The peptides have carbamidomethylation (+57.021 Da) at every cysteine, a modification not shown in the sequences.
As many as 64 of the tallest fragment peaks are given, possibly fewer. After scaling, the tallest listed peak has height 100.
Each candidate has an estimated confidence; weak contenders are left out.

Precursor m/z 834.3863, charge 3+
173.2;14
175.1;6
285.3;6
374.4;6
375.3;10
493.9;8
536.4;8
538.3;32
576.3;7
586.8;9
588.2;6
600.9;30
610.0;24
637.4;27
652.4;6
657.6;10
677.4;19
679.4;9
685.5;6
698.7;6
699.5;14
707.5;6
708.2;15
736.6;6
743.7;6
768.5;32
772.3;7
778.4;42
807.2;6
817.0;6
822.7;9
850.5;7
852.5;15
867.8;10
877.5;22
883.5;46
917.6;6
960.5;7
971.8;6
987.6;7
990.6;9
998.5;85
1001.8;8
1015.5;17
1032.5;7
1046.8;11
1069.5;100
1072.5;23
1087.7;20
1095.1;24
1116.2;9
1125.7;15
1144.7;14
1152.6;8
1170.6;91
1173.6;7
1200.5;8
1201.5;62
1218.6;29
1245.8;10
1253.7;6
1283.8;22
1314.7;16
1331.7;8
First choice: QGVQFHGDYGELTADDMVYSIR (secure, 99%)
Mods: none | Mass error: +1.7 ppm | Explained intensity: 58%
Fragment annotation:
y1: 175.1
y3: 375.3
y4: 538.3
y5: 637.4
y6: 768.5
y7: 883.5
y8: 998.5
y9: 1069.5
y10: 1170.6
y11: 1283.8
y14++: 817.0
y17++: 971.8
b3: 285.3
b9: 1032.5
b11: 1218.6
b11++: 610.0
b12: 1331.7
b16++: 867.8
y10-H2O: 1152.6
b6-H2O: 679.4
b8-NH3: 852.5
b9-NH3: 1015.5
b10-NH3: 1072.5
b11-H2O++: 600.9
b12-H2O++: 657.6

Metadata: Sample conditions: run type: fraction series; organism: Candidatus Nanohaloarchaeum antarcticus with Halorubrum lacusprofundi (enrichment co-culture); material: cells (whole cell protein extract); extract: SDS-PAGE gel slice, in-gel trypsin digest; fraction: gel slice 52-95 kDa. Proteins were subjected to digestion with trypsin. Acquisition instrument: Orbitrap Fusion Lumos. MS2 resolution: low (0.5 m/z tolerance).